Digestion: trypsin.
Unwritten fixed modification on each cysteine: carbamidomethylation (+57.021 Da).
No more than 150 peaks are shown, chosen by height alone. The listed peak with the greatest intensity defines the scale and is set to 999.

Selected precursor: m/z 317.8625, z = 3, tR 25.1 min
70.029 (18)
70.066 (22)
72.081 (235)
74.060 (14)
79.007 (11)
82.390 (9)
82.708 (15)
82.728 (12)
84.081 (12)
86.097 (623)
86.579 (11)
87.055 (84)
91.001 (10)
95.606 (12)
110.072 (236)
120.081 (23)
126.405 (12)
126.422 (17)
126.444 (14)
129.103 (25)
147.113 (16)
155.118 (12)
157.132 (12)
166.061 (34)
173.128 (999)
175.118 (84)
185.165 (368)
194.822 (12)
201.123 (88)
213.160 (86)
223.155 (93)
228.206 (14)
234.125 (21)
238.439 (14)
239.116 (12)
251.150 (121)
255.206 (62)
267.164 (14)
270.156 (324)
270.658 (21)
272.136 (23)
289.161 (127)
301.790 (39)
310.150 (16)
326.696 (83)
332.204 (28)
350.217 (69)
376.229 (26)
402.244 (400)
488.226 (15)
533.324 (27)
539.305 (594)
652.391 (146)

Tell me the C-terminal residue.
R, arginine.

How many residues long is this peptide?
8 amino acid residues.

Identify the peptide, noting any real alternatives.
{"SLVIHINR": "99%"}

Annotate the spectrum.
{"173.13": "a2", "86.10": "imm L/I", "539.31": "y4", "402.24": "y3", "185.17": "internal-LV-CO", "270.16": "y4^2", "110.07": "imm H", "72.08": "imm V", "652.39": "y5", "289.16": "y2", "251.15": "internal-IH", "223.16": "internal-IH-CO", "201.12": "b2", "213.16": "internal-LV", "175.12": "y1", "87.06": "imm N", "326.70": "y5^2", "350.22": "internal-VIH", "376.23": "y6^2", "272.14": "y2-NH3", "270.66": "y4^2 M+1"}

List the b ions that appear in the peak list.
b2.

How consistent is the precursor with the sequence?
Against the calculated m/z of 317.8627, the error is -0.5 ppm.

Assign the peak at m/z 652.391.
Peak m/z 652.391 -> y5: the last 5 residues (IHINR), charge 1+.

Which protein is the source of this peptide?
ubiquitinyl hydrolase 1 (SMACR_07033, A0A8S8ZZY9), residues 347 to 354.